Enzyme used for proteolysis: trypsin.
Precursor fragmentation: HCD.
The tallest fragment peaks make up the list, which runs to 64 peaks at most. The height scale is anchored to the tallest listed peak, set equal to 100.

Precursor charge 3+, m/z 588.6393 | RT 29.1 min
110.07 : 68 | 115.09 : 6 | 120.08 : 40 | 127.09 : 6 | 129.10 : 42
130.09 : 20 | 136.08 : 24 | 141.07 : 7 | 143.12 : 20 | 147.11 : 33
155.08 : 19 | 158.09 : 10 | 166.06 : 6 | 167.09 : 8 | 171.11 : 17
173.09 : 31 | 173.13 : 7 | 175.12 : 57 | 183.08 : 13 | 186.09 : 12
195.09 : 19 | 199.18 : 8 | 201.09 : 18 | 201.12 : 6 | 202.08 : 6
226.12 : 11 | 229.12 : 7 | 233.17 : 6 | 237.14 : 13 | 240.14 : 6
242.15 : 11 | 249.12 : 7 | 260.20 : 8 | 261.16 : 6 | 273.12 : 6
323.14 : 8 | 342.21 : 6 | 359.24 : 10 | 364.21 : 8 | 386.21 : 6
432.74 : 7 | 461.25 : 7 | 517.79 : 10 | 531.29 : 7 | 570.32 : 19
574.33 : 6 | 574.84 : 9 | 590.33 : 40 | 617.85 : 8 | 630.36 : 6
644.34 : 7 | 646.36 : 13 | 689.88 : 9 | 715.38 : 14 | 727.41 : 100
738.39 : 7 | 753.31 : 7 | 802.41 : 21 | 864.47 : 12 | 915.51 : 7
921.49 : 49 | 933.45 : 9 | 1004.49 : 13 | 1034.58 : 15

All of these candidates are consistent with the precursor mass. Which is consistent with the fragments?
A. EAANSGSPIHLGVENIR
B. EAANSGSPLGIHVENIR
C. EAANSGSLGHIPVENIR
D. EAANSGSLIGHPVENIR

Option D. Matched b and y ions by option: 8 for A, 8 for B, 12 for C and 16 for D.

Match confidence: confident, 99%
Peaks accounted for: 175.12 [y1], 531.29 [y4], 630.36 [y5], 727.41 [y6], 364.21 [y6^2+], 864.47 [y7], 432.74 [y7^2+], 921.49 [y8], 461.25 [y8^2+], 1034.58 [y9], 517.79 [y9^2+], 574.33 [y10^2+], 617.85 [y11^2+], 646.36 [y12^2+], 689.88 [y13^2+], 201.09 [b2], 158.09 [y1-NH3], 738.39 [y14-NH3^2+], 183.08 [b2-H2O], 173.09 [a2], 143.12 [IG-CO internal], 167.09 [GH-CO internal], 171.11 [IG internal], 173.13 [SL-CO internal], 186.09 [AN internal], 195.09 [GH internal], 201.12 [SL internal], 202.08 [NS internal], 229.12 [VE internal], 273.12 [ANS internal], 110.07 [imm. H]